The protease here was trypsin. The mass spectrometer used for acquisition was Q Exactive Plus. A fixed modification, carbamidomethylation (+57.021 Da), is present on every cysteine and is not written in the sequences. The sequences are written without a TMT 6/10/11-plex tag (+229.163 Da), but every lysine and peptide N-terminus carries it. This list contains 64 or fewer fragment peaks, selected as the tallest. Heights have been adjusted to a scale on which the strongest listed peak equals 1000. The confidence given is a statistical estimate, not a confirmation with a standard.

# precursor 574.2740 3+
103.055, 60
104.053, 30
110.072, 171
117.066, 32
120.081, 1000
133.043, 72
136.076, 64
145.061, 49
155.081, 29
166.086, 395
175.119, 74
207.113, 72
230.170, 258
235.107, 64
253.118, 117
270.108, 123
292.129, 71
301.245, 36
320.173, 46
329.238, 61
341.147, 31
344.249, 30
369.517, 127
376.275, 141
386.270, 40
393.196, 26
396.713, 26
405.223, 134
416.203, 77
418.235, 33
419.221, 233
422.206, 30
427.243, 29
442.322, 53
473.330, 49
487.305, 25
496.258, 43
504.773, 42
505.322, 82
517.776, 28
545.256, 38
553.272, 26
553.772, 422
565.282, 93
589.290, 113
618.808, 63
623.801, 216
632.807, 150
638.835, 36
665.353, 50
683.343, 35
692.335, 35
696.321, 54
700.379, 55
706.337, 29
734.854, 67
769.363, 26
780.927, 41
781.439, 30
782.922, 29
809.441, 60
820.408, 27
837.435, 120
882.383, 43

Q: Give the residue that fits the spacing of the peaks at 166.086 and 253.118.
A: For a gap of 87.032, the match is serine (S), with residue mass 87.032.

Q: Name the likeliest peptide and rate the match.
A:
* RPCGHPGDASFGSF: 99%

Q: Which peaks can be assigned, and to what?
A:
166.086 → y1
253.118 → y2
386.270 → b1
700.379 → b4
837.435 → b5
419.221 → b5²⁺
496.258 → b7²⁺
553.772 → b8²⁺
589.290 → b9²⁺
632.807 → b10²⁺
706.337 → b11²⁺
734.854 → b12²⁺
235.107 → y2-H2O
292.129 → y3-H2O
683.343 → b4-NH3
820.408 → b5-NH3
545.256 → b8-NH3²⁺
623.801 → b10-H2O²⁺
769.363 → b13-H2O²⁺
809.441 → a5
117.066 → int(GS-CO)
145.061 → int(GS)
155.081 → int(PG)
270.108 → int(PGD)
341.147 → int(PGDA)
110.072 → imm(H)
120.081 → imm(F)
133.043 → imm(C(cam))
230.170 → tag ion

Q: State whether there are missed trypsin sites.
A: No site was missed.